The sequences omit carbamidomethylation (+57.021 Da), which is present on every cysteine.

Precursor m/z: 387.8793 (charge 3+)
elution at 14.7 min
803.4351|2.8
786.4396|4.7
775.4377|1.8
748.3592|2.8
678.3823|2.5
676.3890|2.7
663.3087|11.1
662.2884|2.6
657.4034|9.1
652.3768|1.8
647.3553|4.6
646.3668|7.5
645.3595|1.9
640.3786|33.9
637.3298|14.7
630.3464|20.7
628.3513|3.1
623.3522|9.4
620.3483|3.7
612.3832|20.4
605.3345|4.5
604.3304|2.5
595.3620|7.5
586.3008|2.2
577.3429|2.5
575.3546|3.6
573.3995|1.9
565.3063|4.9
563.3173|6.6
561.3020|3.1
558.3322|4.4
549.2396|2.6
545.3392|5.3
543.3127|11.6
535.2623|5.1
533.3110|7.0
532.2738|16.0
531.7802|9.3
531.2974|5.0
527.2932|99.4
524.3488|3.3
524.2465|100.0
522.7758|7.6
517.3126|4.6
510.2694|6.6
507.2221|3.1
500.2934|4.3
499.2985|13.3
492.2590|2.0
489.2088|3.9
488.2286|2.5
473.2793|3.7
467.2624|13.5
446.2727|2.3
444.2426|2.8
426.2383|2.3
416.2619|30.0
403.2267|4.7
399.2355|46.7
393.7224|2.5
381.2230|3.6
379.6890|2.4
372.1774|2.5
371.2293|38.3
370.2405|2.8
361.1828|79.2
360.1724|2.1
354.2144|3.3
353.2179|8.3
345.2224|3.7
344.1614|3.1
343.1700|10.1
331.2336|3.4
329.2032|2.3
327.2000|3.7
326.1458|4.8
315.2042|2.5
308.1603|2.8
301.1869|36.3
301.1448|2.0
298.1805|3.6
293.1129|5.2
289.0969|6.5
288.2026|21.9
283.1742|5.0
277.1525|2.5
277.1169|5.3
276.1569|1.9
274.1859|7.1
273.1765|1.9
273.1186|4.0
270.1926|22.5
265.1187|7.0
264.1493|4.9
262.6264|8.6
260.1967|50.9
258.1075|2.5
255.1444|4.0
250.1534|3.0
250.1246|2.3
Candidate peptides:
1. VEFEVTRGPK, probability 90%
Explained intensity: 13%; Bonds covered: 6 of 9; Neutral mass: 1160.616 Da
Interpreted peaks: 283.17 is y3-H2O, 301.19 is y3, 329.20 is y6++, 393.72 is y7++, 467.26 is y8++, 522.78 is y9-H2O++, 531.78 is y9++, 558.33 is y5, 640.38 is y6-NH3, 657.40 is y6, 786.44 is y7
Apparently also in the isolation window: RLEQLYEGR, charge 3, m/z 388.54; its peaks: 270.19 is b2, 361.18 is y3, 399.24 is b3, 524.25 is y4, 527.29 is b4, 637.33 is y5, 803.44 is b6

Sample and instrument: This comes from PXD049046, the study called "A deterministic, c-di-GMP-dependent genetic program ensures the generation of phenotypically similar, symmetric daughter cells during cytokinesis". The material is from Myxococcus xanthus. Sample conditions: material: cells; treatment: biotin 100 µM and cephalexin 35 µg/ml; time: 4 h; medium: 1% CTT liquid medium; extract: streptavidin enrichment of biotinylated proteins, on-bead tryptic digest. Digestion protease: trypsin. Data were collected with HCD fragmentation on Orbitrap Exploris 480.